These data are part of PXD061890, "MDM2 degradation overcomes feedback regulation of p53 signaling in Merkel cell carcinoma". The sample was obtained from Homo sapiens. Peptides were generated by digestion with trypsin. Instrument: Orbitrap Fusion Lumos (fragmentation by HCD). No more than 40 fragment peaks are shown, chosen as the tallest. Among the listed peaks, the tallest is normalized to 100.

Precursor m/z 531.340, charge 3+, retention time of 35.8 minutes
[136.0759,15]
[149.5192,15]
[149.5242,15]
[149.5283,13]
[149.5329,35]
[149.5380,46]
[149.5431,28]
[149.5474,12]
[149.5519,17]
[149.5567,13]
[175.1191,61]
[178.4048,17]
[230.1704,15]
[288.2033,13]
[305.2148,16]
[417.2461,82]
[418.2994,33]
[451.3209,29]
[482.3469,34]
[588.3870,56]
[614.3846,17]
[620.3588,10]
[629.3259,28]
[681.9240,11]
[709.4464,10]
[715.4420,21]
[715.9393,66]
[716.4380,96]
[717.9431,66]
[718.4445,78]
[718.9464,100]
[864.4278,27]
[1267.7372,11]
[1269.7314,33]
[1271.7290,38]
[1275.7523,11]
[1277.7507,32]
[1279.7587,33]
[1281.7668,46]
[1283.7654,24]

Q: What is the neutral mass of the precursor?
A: 1590.998 Da; that is (m/z − 1.00728) times 3.

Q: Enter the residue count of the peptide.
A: Peptide length = 8 residues.

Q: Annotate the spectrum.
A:
y1: 175.1191
y3: 417.2461
y5: 629.3259
b1: 418.2994
b3++: 482.3469
b5++: 588.3870
b7++: 709.4464
intact tag: 305.2148

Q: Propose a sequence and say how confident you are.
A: [TMTpro]-LLK[TMTpro]PDIER
Est. probability: 95%

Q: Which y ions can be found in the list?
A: y1, y3 and y5.

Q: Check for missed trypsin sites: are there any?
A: It has none.

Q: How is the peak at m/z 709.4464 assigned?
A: You are looking at b7++ at m/z 709.4464, which corresponds to the first 7 residues (LLKPDIE), charge 2+.